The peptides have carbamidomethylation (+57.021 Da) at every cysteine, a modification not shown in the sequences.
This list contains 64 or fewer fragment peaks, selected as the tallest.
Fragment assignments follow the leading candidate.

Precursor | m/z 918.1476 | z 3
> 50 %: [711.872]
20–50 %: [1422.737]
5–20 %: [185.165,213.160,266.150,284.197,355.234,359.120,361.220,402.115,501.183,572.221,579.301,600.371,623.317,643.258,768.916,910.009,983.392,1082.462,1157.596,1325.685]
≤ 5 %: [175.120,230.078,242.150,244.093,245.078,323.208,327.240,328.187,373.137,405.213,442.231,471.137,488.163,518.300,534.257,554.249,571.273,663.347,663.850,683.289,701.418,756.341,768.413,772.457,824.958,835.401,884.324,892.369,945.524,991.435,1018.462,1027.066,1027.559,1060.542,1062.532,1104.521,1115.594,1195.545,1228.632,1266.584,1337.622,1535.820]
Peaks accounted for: y1+ (175.120), a2+ (185.165), b2+ (213.160), internal DN (230.078), internal AGI (242.150), internal NE (244.093), internal PPA (266.150), internal GII (284.197), internal PPK (323.208), b3+ (328.187), internal AGII (355.234), internal DNE (359.120), y3+ (361.220), internal NEE (373.137), internal YAGI (405.213), b4+ (442.231), internal DNEE (488.163), b5-NH3+ (554.249), b5+ (571.273), y10++ (579.301), y5+ (623.317), y12++ (663.347), y12++ iso1 (663.850), b6-NH3+ (683.289), y13++ (711.872), y14++ (768.413), y14++ iso1 (768.916), y15++ (824.958), y7+ (835.401), y17++ (910.009), y18++ (945.524), b9+ (991.435), y19++ (1027.066), y19++ iso1 (1027.559), y9+ (1060.542), b10+ (1104.521), y10+ (1157.596), y11+ (1228.632), y12+ (1325.685), y13+ (1422.737), y14+ (1535.820)
Call: LVDNEEYAGIIIPPAPPKPDFDVSR
Confidence: confident
PTMs: none; Intensity explained: 75%; Bonds covered: 19 of 24; Precursor neutral mass: 2751.421 Da

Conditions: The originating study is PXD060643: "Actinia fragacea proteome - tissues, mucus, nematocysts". Sample species: Actinia fragacea. SDT lysis with sonication (tissues homogenised), FASP with trypsin digestion, C18 desalting; nano-LC-MS/MS on PepMap C18 column, Q Exactive HF, positive mode, data-dependent top-15 acquisition. Peptides were produced with trypsin as the protease. Acquired on Q Exactive HF with HCD.